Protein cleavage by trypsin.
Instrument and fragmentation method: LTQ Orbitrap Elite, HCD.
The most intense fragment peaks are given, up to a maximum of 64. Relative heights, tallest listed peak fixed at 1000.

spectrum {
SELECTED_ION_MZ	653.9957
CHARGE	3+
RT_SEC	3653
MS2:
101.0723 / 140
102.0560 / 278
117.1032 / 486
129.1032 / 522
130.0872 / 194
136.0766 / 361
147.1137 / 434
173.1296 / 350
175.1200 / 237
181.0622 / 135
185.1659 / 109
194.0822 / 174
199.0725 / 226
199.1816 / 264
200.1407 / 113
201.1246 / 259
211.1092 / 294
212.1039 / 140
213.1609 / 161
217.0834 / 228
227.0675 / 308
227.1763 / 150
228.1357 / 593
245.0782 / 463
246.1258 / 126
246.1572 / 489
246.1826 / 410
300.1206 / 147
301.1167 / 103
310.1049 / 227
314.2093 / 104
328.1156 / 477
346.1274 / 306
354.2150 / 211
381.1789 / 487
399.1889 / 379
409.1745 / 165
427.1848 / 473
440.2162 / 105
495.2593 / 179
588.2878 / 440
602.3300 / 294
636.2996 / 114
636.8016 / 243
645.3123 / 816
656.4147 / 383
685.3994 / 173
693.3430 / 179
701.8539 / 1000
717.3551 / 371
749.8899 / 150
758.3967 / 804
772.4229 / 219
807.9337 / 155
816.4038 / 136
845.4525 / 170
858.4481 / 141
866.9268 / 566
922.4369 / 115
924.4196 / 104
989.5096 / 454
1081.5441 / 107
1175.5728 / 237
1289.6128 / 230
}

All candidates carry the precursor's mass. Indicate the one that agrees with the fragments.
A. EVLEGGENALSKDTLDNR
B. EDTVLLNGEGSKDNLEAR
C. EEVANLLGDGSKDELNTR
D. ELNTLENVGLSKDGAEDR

B, that is, EDTVLLNGEGSKDNLEAR.

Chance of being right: 99%
Peaks accounted for: 102.0560 (a_1), 173.1296 (int. TV-28), 175.1200 (y_1), 185.1659 (int. VL-28), 199.1816 (int. LL-28), 200.1407 (int. LN-28), 201.1246 (int. TV), 213.1609 (int. VL), 217.0834 (a_2), 227.0675 (b_2-18), 227.1763 (int. LL), 228.1357 (int. LN), 245.0782 (b_2), 246.1572 (y_2), 301.1167 (int. NGE), 314.2093 (int. TVL), 328.1156 (b_3-18), 346.1274 (b_3), 427.1848 (b_4-18), 495.2593 (y_9^2), 588.2878 (y_11^2), 602.3300 (y_5), 636.2996 (y_12-18^2), 636.8016 (y_12-17^2), 645.3123 (y_12^2), 693.3430 (y_13-17^2), 701.8539 (y_13^2), 717.3551 (y_6), 749.8899 (y_14-17^2), 758.3967 (y_14^2), 807.9337 (y_15^2), 845.4525 (y_7), 858.4481 (y_16^2), 989.5096 (y_9), 1175.5728 (y_11), 1289.6128 (y_12)